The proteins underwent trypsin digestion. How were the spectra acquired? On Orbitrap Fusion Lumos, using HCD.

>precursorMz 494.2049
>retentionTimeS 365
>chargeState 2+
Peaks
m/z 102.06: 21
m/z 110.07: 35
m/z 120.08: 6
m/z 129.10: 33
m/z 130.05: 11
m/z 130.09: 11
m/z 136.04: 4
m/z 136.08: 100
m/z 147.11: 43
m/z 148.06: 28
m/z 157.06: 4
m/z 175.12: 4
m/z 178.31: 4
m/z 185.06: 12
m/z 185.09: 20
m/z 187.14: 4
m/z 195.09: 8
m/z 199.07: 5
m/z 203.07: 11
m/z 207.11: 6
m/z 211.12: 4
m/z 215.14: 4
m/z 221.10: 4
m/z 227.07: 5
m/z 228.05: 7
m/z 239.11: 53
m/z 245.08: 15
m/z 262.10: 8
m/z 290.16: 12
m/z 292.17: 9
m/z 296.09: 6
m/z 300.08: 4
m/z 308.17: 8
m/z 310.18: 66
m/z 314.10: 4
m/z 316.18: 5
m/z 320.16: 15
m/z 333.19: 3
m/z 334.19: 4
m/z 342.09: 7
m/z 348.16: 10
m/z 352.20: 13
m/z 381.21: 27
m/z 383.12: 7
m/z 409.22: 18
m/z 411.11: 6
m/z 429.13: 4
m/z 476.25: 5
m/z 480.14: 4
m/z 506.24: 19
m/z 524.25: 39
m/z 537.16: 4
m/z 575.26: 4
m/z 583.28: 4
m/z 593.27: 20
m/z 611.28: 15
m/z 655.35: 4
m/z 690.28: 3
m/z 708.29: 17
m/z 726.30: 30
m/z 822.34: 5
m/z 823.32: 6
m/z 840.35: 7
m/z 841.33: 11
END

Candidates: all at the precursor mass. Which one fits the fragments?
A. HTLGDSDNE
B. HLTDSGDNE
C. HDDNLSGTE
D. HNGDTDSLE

A
In terms of matched b and y ions, the counts are 9 for A, 6 for B, 3 for C and 2 for D.

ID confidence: 99%
Fragment assignments:
102.06 → Imm-E
110.07 → Imm-H
130.05 → y1-H2O
148.06 → y1
211.12 → a2
221.10 → b2-H2O
239.11 → b2
245.08 → y2-NH3
262.10 → y2
334.19 → b3-H2O
352.20 → b3
409.22 → b4
506.24 → b5-H2O
524.25 → b5
583.28 → a6
593.27 → b6-H2O
611.28 → b6
708.29 → b7-H2O
726.30 → b7
822.34 → b8-H2O
823.32 → b8-NH3
840.35 → b8